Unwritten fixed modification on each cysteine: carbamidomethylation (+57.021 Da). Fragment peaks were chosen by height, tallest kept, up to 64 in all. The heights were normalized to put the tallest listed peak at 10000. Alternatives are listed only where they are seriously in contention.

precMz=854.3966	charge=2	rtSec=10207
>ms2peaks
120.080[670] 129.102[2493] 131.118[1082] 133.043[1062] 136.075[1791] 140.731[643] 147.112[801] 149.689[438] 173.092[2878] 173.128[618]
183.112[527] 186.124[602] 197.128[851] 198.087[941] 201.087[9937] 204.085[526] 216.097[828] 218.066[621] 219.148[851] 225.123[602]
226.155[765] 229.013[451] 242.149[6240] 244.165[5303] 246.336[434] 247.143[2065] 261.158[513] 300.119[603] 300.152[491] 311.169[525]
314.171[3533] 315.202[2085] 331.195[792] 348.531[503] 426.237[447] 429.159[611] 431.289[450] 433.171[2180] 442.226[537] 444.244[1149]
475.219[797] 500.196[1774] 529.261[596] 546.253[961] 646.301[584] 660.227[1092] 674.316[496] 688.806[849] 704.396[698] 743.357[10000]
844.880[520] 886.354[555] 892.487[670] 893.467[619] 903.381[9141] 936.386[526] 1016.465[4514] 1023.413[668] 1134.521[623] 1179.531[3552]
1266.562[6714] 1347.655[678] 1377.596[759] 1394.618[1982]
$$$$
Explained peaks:
  743.357 y7
  201.087 b2
  903.381 y8
  1266.562 y11
  242.149 IQ internal
  244.165 y2
  1016.465 y9
  1179.531 y10
  314.171 b3
  173.092 a2
  129.102 y1-H2O
  315.202 y3
  1394.618 y12
  136.075 imm(Y)
  500.196 PSDEA internal
  444.244 y4
  133.043 imm(C(cam))
  198.087 QS-H2O internal
  688.806 y12-H2O++
  216.097 QS internal
  147.112 y1
  226.155 y2-H2O
  1377.596 y12-NH3
  429.159 PSDE internal
  300.119 PSD internal
  529.261 b5
  646.301 y6
  886.354 y8-NH3
  442.226 b4
  674.316 b6-H2O
  426.237 y4-H2O
Peptide: AEIQSYLCPSDEAPK
Confidence: 99%
Molecular formula: C73H114N18O27S; Error: -2.1 ppm; Intensity explained: 77%; Bonds covered: 12 of 14; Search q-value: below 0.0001; Source protein: Rho GDP-dissociation inhibitor 3 (TRIADDRAFT_20518, B3RMN4); Protein positions: 147-161; Order not shown by the fragments: A1-E2, S10-D11

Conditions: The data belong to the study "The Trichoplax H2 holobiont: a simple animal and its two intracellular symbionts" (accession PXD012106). The sample comes from Trichoplax sp. H2. Digestion of the proteins employed trypsin. These are HCD spectra acquired on Q Exactive.